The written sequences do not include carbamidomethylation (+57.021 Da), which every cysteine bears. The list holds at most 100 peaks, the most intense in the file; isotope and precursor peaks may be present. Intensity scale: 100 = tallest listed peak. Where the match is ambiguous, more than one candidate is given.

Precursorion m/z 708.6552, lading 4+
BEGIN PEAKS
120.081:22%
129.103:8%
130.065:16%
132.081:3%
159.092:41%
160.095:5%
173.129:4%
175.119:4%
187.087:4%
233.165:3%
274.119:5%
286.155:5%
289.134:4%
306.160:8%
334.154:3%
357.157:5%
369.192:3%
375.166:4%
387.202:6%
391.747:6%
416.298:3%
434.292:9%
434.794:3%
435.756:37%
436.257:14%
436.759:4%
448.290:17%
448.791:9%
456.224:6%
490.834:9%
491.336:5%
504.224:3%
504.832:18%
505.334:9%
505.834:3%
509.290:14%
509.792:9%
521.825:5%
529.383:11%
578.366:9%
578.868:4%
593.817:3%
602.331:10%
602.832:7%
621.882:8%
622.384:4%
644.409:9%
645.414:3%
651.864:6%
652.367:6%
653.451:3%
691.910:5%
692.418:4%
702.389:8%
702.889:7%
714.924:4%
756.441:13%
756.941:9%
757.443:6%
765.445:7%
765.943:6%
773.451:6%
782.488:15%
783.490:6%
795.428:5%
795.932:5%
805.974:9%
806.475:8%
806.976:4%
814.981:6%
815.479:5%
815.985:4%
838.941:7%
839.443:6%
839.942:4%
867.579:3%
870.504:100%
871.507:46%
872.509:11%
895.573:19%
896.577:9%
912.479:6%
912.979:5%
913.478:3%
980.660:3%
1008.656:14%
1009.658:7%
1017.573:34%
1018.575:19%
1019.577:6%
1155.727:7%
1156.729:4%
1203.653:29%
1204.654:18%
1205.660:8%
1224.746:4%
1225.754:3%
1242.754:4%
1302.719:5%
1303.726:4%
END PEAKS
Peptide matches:
#1 VKGRVIEILFSWTVWFPEDIKIR: confident
PTMs: none
Calculated mass: 2830.5898 Da
Mass error: +0.7 ppm
Intensity explained: 91%
From protein: ADP-ribosylation factor-binding protein GGA2 (GGA2, Q9UJY4)
Position in protein: 127-149
Taxon: Homo sapiens
Neutral mass: 2830.592 Da
Annotation:
* 120.081 = F immonium
* 159.092 = W immonium
* 160.095 = W immonium 13C
* 175.119 = y1
* 274.119 = int(SW)
* 286.155 = int(VW)
* 306.160 = int(WF-CO)
* 334.154 = int(WF)
* 357.157 = int(SWT-H2O)
* 369.192 = int(WTV-H2O)
* 375.166 = int(SWT)
* 387.202 = int(WTV)
* 391.747 = b7^2
* 416.298 = y3
* 435.756 = y7^2
* 436.257 = y7^2 13C
* 436.759 = y7^2 13C2
* 448.290 = b8^2
* 448.791 = b8^2 13C
* 504.832 = b9^2
* 505.334 = b9^2 13C
* 505.834 = b9^2 13C2
* 509.290 = y8^2
* 509.792 = y8^2 13C
* 529.383 = y4
* 578.366 = b10^2
* 578.868 = b10^2 13C
* 593.817 = y9-NH3^2
* 602.331 = y9^2
* 602.832 = y9^2 13C
* 621.882 = b11^2
* 622.384 = b11^2 13C
* 644.409 = y5
* 645.414 = y5 13C
* 651.864 = y10^2
* 652.367 = y10^2 13C
* 653.451 = b6
* 702.389 = y11^2
* 702.889 = y11^2 13C
* 714.924 = b12^2
* 756.441 = b13-H2O^2
* 756.941 = b13-H2O^2 13C
* 757.443 = b13-H2O^2 13C2
* 765.445 = b13^2
* 765.943 = b13^2 13C
* 773.451 = y6
* 782.488 = b7
* 783.490 = b7 13C
* 795.428 = y12^2
* 795.932 = y12^2 13C
* 805.974 = b14-H2O^2
* 806.475 = b14-H2O^2 13C
* 806.976 = b14-H2O^2 13C2
* 814.981 = b14^2
* 815.479 = b14^2 13C
* 815.985 = b14^2 13C2
* 838.941 = y13^2
* 839.443 = y13^2 13C
* 839.942 = y13^2 13C2
* 867.579 = a8
* 870.504 = y7
* 871.507 = y7 13C
* 872.509 = y7 13C2
* 895.573 = b8
* 896.577 = b8 13C
* 912.479 = y14^2
* 912.979 = y14^2 13C
* 913.478 = y14^2 13C2
* 980.660 = a9
* 1008.656 = b9
* 1009.658 = b9 13C
* 1017.573 = y8
* 1018.575 = y8 13C
* 1019.577 = y8 13C2
* 1155.727 = b10
* 1156.729 = b10 13C
* 1203.653 = y9
* 1204.654 = y9 13C
* 1205.660 = y9 13C2
* 1224.746 = b11-H2O
* 1225.754 = b11-H2O 13C
* 1242.754 = b11
* 1302.719 = y10
* 1303.726 = y10 13C

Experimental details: organism=Homo sapiens. Digestion: trypsin. Method used for fragmentation: HCD.